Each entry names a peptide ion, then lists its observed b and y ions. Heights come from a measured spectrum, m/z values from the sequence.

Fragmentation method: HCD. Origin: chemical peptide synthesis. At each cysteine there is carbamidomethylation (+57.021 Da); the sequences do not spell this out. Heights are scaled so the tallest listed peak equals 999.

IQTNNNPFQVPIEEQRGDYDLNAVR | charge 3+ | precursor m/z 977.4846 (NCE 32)
m/z: 175.119 | y: 371 | label: y1
m/z: 242.150 | y: 378 | label: b2
m/z: 274.187 | y: 112 | label: y2
m/z: 343.198 | y: 150 | label: b3
m/z: 345.224 | y: 37 | label: y3
m/z: 457.241 | y: 110 | label: b4
m/z: 459.267 | y: 59 | label: y4
m/z: 572.352 | y: 234 | label: y5
m/z: 653.829 | y: 68 | label: y11^2+
m/z: 685.326 | y: 97 | label: b6
m/z: 718.350 | y: 77 | label: y12^2+
m/z: 782.871 | y: 31 | label: y13^2+
m/z: 839.413 | y: 9 | label: y14^2+
m/z: 850.442 | y: 59 | label: y7
m/z: 887.940 | y: 784 | label: y15^2+
m/z: 937.474 | y: 321 | label: y16^2+
m/z: 965.469 | y: 53 | label: y8
m/z: 1001.503 | y: 47 | label: y17^2+
m/z: 1057.506 | y: 130 | label: b9
m/z: 1075.037 | y: 103 | label: y18^2+
m/z: 1122.538 | y: 46 | label: b19^2+
m/z: 1123.564 | y: 999 | label: y19^2+
m/z: 1156.575 | y: 6 | label: b10
m/z: 1180.585 | y: 195 | label: y20^2+
m/z: 1237.607 | y: 12 | label: y21^2+
m/z: 1306.650 | y: 4 | label: y11
m/z: 1345.152 | y: 152 | label: y23^2+
m/z: 1873.940 | y: 13 | label: y16

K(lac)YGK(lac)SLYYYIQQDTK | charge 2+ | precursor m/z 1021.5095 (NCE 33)
m/z: 147.113 | y: 128 | label: y1
m/z: 248.160 | y: 420 | label: y2
m/z: 363.187 | y: 219 | label: y3
m/z: 364.187 | y: 817 | label: b2
m/z: 421.208 | y: 999 | label: b3
m/z: 491.246 | y: 433 | label: y4
m/z: 574.287 | y: 16 | label: b8^2+
m/z: 619.305 | y: 717 | label: y5
m/z: 621.324 | y: 305 | label: b4
m/z: 708.356 | y: 80 | label: b5
m/z: 732.389 | y: 610 | label: y6
m/z: 821.440 | y: 56 | label: b6
m/z: 895.452 | y: 814 | label: y7
m/z: 948.457 | y: 12 | label: b14^2+
m/z: 984.504 | y: 54 | label: b7
m/z: 1058.515 | y: 797 | label: y8
m/z: 1147.567 | y: 30 | label: b8
m/z: 1221.579 | y: 763 | label: y9
m/z: 1310.630 | y: 24 | label: b9
m/z: 1334.663 | y: 372 | label: y10
m/z: 1421.695 | y: 730 | label: y11
m/z: 1423.714 | y: 15 | label: b10
m/z: 1621.811 | y: 82 | label: y12
m/z: 1678.832 | y: 412 | label: y13
m/z: 1679.832 | y: 135 | label: b12
m/z: 1841.896 | y: 48 | label: y14

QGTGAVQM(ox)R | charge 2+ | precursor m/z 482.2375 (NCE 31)
m/z: 175.119 | y: 566 | label: y1
m/z: 186.087 | y: 262 | label: b2
m/z: 275.144 | y: 79 | label: y4^2+
m/z: 287.135 | y: 71 | label: b3
m/z: 310.663 | y: 7 | label: y5^2+
m/z: 322.154 | y: 275 | label: y2
m/z: 339.174 | y: 164 | label: y6^2+
m/z: 389.697 | y: 15 | label: y7^2+
m/z: 415.194 | y: 101 | label: b5
m/z: 450.213 | y: 999 | label: y3
m/z: 514.262 | y: 74 | label: b6
m/z: 549.281 | y: 539 | label: y4
m/z: 620.318 | y: 243 | label: y5
m/z: 642.321 | y: 24 | label: b7
m/z: 677.340 | y: 377 | label: y6
m/z: 778.388 | y: 133 | label: y7
m/z: 789.356 | y: 19 | label: b8
m/z: 835.409 | y: 105 | label: y8

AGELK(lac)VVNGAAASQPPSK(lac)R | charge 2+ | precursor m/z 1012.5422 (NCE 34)
m/z: 175.119 | y: 89 | label: y1
m/z: 258.108 | y: 180 | label: b3
m/z: 371.193 | y: 139 | label: b4
m/z: 375.235 | y: 30 | label: y2
m/z: 462.267 | y: 28 | label: y3
m/z: 559.320 | y: 96 | label: y4
m/z: 571.302 | y: 281 | label: y11^2+
m/z: 571.309 | y: 281 | label: b5
m/z: 656.373 | y: 999 | label: y5
m/z: 670.377 | y: 228 | label: b6
m/z: 769.445 | y: 68 | label: b7
m/z: 784.431 | y: 135 | label: y6
m/z: 871.463 | y: 197 | label: y7
m/z: 942.500 | y: 282 | label: y8
m/z: 1013.537 | y: 293 | label: y9
m/z: 1084.575 | y: 108 | label: y10
m/z: 1141.596 | y: 401 | label: y11
m/z: 1255.639 | y: 693 | label: y12
m/z: 1354.707 | y: 658 | label: y13
m/z: 1453.776 | y: 400 | label: y14
m/z: 1653.892 | y: 47 | label: y15

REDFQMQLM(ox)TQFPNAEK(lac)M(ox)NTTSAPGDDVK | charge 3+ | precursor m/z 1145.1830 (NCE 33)
m/z: 147.113 | y: 110 | label: y1
m/z: 246.181 | y: 177 | label: y2
m/z: 361.208 | y: 79 | label: y3
m/z: 401.178 | y: 228 | label: b3
m/z: 524.748 | y: 69 | label: b8^2+
m/z: 533.257 | y: 90 | label: y5
m/z: 548.246 | y: 97 | label: b4
m/z: 630.309 | y: 999 | label: y6
m/z: 676.305 | y: 211 | label: b5
m/z: 701.346 | y: 149 | label: y7
m/z: 788.378 | y: 183 | label: y8
m/z: 807.345 | y: 175 | label: b6
m/z: 889.426 | y: 152 | label: y9
m/z: 935.404 | y: 379 | label: b7
m/z: 990.474 | y: 98 | label: y10
m/z: 1048.488 | y: 293 | label: b8
m/z: 1104.517 | y: 118 | label: y11
m/z: 1195.523 | y: 101 | label: b9
m/z: 1424.630 | y: 82 | label: b11
m/z: 1571.698 | y: 114 | label: b12

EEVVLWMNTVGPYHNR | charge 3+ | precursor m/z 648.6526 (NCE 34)
m/z: 175.119 | y: 98 | label: y1
m/z: 259.092 | y: 428 | label: b2
m/z: 289.162 | y: 91 | label: y2
m/z: 343.672 | y: 18 | label: y5^2+
m/z: 358.161 | y: 182 | label: b3
m/z: 372.183 | y: 97 | label: y6^2+
m/z: 421.717 | y: 25 | label: y7^2+
m/z: 426.221 | y: 115 | label: y3
m/z: 457.229 | y: 43 | label: b4
m/z: 472.241 | y: 28 | label: y8^2+
m/z: 529.262 | y: 56 | label: y9^2+
m/z: 570.313 | y: 15 | label: b5
m/z: 589.284 | y: 45 | label: y4
m/z: 594.783 | y: 114 | label: y10^2+
m/z: 686.337 | y: 273 | label: y5
m/z: 687.822 | y: 113 | label: y11^2+
m/z: 743.358 | y: 999 | label: y6
m/z: 744.364 | y: 477 | label: y12^2+
m/z: 756.393 | y: 10 | label: b6
m/z: 793.898 | y: 13 | label: y13^2+
m/z: 842.427 | y: 297 | label: y7
m/z: 843.433 | y: 148 | label: y14^2+
m/z: 943.474 | y: 208 | label: y8
m/z: 1057.517 | y: 414 | label: y9
m/z: 1188.558 | y: 288 | label: y10
m/z: 1374.637 | y: 67 | label: y11
m/z: 1487.721 | y: 19 | label: y12

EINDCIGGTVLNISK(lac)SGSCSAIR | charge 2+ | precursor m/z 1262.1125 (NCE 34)
m/z: 175.119 | y: 999 | label: y1
m/z: 243.134 | y: 253 | label: b2
m/z: 288.203 | y: 152 | label: y2
m/z: 357.177 | y: 166 | label: b3
m/z: 359.240 | y: 245 | label: y3
m/z: 446.272 | y: 200 | label: y4
m/z: 472.204 | y: 326 | label: b4
m/z: 750.356 | y: 170 | label: y7
m/z: 1721.885 | y: 214 | label: y16
m/z: 1778.906 | y: 338 | label: y17